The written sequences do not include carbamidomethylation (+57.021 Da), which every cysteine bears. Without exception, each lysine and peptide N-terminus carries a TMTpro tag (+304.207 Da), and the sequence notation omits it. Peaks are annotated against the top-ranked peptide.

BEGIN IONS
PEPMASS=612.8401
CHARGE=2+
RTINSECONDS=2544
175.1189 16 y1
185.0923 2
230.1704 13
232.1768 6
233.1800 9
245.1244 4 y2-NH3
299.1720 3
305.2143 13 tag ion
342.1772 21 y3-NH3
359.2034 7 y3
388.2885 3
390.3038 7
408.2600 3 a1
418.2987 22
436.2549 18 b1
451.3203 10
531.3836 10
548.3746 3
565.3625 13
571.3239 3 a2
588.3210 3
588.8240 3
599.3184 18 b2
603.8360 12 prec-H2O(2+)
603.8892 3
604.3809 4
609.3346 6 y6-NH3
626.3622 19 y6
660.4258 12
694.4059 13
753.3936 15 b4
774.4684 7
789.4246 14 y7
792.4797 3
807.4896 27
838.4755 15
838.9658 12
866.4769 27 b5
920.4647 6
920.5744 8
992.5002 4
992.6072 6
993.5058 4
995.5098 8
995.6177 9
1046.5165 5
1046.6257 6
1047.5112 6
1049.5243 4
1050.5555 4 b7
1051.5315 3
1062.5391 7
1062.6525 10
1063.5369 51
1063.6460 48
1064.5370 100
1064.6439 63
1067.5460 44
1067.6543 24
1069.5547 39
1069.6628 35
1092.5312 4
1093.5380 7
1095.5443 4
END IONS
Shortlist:
* MYPGLPSR - very likely, 95%
Elemental formula: C49[13C]7H90N12[15N]2O14S; Calculated monoisotopic mass: 1223.6657 Da; Intensity explained: 22%; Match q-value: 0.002; Protein's organism: Mus musculus; Measured neutral mass: 1223.666 Da; Specificity: one end was not made by the enzyme; Residues whose order the peaks leave open: P3-G4, P6-S7

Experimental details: Biological source: Mus musculus. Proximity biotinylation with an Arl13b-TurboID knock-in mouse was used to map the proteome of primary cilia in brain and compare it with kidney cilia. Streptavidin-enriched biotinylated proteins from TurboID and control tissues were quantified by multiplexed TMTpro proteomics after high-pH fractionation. Sample details: extract: streptavidin-enriched biotinylated proteins; fraction: fraction 8. Digestion was done with trypsin. Fragmentation technique: HCD.